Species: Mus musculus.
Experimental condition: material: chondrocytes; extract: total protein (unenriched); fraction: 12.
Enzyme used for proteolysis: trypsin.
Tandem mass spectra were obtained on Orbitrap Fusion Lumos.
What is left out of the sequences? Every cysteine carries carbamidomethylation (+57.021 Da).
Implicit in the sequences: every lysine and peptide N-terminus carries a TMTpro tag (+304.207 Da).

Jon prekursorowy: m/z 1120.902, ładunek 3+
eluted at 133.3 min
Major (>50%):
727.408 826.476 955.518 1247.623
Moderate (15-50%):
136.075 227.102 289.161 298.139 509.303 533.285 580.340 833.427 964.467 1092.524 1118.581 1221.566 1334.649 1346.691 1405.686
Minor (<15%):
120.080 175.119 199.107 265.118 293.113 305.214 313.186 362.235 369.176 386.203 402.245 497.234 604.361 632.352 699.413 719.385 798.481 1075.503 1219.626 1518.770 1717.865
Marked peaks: 175.119 [y1]; 289.161 [y3]; 402.245 [y4]; 533.285 [y5]; 632.352 [y6]; 719.385 [y7]; 833.427 [y8]; 964.467 [y9]; 1092.524 [y10]; 1221.566 [y11]; 1334.649 [y12]; 1405.686 [y13]; 1518.770 [y14]; 1717.865 [y16]; 362.235 [b1]; 509.303 [b2]; 580.340 [b3]; 727.408 [b4]; 826.476 [b5]; 955.518 [b6]; 1118.581 [b7]; 1247.623 [b8]; 1346.691 [b9]; 1075.503 [y10-17]; 699.413 [a4]; 798.481 [a5]; 1219.626 [a8]; 199.107 [int PE-28]; 227.102 [int PE]; 265.118 [int EY-28]; 293.113 [int EY]; 298.139 [int PEA]; 313.186 [int AQL]; 369.176 [int PEAA]; 497.234 [int PEAAQ]; 120.080 [imm(F)]; 136.075 [imm(Y)]; 305.214 [whole tag]
Top hit: GFAFVEYEVPEAAQLALEQMNSVMLGGR (confidence 99%)
Calculated monoisotopic mass: 3359.6855 Da
Bonds covered: 23 of 27
Protein match: Poly(U)-binding-splicing factor PUF60 (Puf60, Q3UEB3)
Location: 176-203
Taxon: Mus musculus
Precursor neutral mass: 3359.684 Da